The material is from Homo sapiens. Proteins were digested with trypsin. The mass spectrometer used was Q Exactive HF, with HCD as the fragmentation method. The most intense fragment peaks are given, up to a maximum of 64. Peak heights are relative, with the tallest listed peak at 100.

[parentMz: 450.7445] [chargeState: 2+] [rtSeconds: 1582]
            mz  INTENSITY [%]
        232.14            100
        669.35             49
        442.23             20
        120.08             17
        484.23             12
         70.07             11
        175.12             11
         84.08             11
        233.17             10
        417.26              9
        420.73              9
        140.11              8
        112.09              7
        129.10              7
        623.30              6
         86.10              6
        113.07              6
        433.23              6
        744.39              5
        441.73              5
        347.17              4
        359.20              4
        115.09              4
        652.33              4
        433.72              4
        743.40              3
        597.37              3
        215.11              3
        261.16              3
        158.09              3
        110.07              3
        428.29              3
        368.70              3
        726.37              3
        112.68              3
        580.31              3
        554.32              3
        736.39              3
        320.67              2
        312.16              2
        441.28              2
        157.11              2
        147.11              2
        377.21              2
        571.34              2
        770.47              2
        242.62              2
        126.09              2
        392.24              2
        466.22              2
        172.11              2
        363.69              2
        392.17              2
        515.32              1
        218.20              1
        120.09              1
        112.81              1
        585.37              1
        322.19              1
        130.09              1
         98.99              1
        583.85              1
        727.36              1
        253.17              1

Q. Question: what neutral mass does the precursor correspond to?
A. Take the m/z, subtract 1.00728, multiply what remains by 2, and you get 899.474 Da.

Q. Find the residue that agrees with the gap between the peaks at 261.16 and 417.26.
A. The match is arginine (R): gap 156.10, residue mass 156.10.

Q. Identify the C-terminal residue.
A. Arginine, i.e. R.

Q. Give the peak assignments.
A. 86.10 Imm-L/I | 110.07 Imm-H | 112.09 Imm-R-NH3 | 120.08 Imm-F | 157.11 y1-H2O | 158.09 y1-NH3 | 175.12 y1 | 215.11 y2-NH3 | 232.14 y2 | 233.17 a2 | 242.62 y4++ | 261.16 b2 | 312.16 y5-NH3++ | 320.67 y5++ | 347.17 y3 | 363.69 b6++ | 368.70 y6-NH3++ | 377.21 y6++ | 417.26 b3 | 441.73 parent-H2O++ | 442.23 parent-NH3++ | 466.22 y4-H2O | 484.23 y4 | 554.32 b4 | 623.30 y5-NH3 | 652.33 b5-NH3 | 669.35 b5 | 726.37 b6 | 736.39 y6-NH3

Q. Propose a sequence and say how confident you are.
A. FLRHDGR
P(correct): 0.99
Other candidates: none in contention